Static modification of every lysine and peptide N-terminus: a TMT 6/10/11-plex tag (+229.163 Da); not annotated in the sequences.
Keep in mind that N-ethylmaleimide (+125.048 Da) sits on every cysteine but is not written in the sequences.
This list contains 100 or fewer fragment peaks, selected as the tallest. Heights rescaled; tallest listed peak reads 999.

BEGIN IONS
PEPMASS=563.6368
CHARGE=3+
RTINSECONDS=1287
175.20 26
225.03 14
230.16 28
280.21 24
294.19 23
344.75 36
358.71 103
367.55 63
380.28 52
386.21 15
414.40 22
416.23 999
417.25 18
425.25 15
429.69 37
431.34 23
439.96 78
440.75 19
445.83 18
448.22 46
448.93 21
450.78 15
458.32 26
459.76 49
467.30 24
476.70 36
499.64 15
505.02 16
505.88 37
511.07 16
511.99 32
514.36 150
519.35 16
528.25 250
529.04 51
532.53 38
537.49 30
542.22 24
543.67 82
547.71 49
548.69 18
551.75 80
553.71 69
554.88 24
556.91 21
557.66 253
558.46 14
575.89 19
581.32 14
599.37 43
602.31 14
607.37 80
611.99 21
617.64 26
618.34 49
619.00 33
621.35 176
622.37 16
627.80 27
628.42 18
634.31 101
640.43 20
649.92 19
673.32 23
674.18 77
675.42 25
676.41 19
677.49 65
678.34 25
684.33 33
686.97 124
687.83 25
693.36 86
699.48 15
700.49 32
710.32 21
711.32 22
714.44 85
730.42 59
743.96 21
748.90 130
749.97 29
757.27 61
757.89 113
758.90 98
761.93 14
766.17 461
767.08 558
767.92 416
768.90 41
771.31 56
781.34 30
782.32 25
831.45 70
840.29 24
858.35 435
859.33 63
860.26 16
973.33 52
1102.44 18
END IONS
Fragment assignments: 175.20 y1; 358.71 b2^2; 416.23 b3^2; 429.69 y6^2; 448.22 y3; 459.76 b4^2; 528.25 b5^2; 551.75 y8^2; 557.66 parent-18^3; 621.35 b6^2; 634.31 y4; 714.44 b7^2; 748.90 b8-18^2; 757.89 b8^2; 771.31 y5; 831.45 b3; 858.35 y6; 859.33 y6+i; 973.33 y7
Proposed peptide: KEDSHWWSR
Certainty: 0.99
PTMs: only the fixed ones
Elemental formula: C71[13C]8H115N19[15N]2O20
Error: +2.9 ppm
Intensity explained: 43%
Bond coverage: 8 of 8
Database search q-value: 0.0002
Source protein: Mitochondrial inner membrane m-AAA protease component AFG3L2 (Afg3l2, Q8JZQ2)
Protein's organism: Mus musculus
Precursor neutral mass: 1687.889 Da
Residues whose order the peaks leave open: none

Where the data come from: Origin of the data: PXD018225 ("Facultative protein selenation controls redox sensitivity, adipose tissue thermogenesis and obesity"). Sample origin: Mus musculus. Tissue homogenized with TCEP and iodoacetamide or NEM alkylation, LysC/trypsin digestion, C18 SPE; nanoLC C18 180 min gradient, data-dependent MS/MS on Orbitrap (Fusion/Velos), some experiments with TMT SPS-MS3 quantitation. Proteins were cut into peptides with trypsin. Spectra were recorded on LTQ Orbitrap Velos using CID fragmentation. The fragment scans are low resolution (about ±0.5 m/z).